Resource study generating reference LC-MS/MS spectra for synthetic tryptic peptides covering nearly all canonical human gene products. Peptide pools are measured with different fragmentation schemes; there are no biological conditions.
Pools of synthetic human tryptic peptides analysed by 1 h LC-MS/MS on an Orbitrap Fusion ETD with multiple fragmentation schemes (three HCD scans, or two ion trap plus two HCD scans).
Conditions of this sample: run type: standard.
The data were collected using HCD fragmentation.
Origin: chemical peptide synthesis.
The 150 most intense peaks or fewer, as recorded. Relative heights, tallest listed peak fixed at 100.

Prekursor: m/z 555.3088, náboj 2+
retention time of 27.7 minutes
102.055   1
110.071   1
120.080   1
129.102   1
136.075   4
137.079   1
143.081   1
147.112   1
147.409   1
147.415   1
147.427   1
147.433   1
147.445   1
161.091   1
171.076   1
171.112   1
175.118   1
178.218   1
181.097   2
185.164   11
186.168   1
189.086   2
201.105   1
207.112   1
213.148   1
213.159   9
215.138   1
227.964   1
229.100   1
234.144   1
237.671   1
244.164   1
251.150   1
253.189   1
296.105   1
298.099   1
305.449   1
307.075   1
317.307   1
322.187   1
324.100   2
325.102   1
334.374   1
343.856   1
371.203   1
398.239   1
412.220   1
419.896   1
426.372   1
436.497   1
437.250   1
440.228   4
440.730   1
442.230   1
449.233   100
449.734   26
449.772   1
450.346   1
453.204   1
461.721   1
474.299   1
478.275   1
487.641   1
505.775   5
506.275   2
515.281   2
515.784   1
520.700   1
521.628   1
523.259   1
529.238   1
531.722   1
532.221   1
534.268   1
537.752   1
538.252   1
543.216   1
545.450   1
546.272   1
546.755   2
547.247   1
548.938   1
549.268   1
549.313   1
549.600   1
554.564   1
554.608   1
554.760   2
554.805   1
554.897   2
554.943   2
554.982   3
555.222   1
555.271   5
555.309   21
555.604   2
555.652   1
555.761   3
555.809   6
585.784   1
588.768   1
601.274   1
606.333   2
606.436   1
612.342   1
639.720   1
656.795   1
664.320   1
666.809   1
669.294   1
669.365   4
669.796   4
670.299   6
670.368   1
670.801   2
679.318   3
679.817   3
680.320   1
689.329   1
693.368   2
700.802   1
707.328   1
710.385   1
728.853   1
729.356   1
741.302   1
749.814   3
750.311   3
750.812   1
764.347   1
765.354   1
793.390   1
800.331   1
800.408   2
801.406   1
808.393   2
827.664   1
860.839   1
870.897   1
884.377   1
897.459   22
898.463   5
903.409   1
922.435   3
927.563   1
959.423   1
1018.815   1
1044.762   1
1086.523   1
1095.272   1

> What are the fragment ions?
110.071 is imm(H); 129.102 is y1-H2O; 147.112 is y1; 171.112 is internal GI; 185.164 is a2; 186.168 is a2 isotope; 201.105 is internal PM-CO; 213.159 is b2; 229.100 is internal PM; 234.144 is y2; 371.203 is y3; 440.228 is y8-H2O^2+; 440.730 is y8-H2O^2+ isotope; 449.233 is y8^2+; 449.734 is y8^2+ isotope; 505.775 is y9^2+; 506.275 is y9^2+ isotope; 555.309 is prec^2+; 612.342 is y5; 664.320 is internal PMGIQH; 669.365 is y6; 670.368 is y6 isotope; 800.408 is y7; 801.406 is y7 isotope; 897.459 is y8; 898.463 is y8 isotope

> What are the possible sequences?
VLPMGIQHSK (prob. 0.99)

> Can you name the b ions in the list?
b2.